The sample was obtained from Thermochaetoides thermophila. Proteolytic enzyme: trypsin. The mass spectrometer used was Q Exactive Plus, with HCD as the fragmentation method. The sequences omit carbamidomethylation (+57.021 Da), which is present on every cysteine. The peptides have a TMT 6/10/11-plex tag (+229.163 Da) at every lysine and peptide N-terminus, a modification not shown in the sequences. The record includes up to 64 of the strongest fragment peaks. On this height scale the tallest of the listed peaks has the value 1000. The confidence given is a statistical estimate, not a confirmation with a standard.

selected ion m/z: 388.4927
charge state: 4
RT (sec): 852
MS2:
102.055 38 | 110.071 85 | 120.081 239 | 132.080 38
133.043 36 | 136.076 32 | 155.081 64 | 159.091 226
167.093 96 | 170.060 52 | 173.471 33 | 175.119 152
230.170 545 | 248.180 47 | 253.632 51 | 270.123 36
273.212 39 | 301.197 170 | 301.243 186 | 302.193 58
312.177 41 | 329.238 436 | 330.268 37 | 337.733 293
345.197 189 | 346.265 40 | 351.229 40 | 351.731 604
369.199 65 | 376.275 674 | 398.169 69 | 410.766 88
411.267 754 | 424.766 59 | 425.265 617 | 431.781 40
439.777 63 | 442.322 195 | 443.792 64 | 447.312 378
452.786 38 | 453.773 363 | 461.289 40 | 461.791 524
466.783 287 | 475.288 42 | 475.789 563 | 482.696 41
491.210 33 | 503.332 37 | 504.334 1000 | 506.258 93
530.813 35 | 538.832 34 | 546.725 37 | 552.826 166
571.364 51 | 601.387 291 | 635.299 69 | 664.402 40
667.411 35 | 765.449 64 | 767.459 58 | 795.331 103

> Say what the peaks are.
376.275 [y1]; 447.312 [y2]; 504.334 [y3]; 601.387 [y4]; 301.197 [y4^2+]; 345.197 [b1]; 351.731 [b2^2+]; 425.265 [b3^2+]; 475.789 [b4^2+]; 552.826 [b6^2+]; 466.783 [b4-H2O^2+]; 155.081 [int PG]; 120.081 [F immonium]; 230.170 [tag ion]

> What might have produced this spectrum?
DKFTPGAK
Reliability: very strong

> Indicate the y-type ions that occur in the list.
y1, y2, y3 and y4.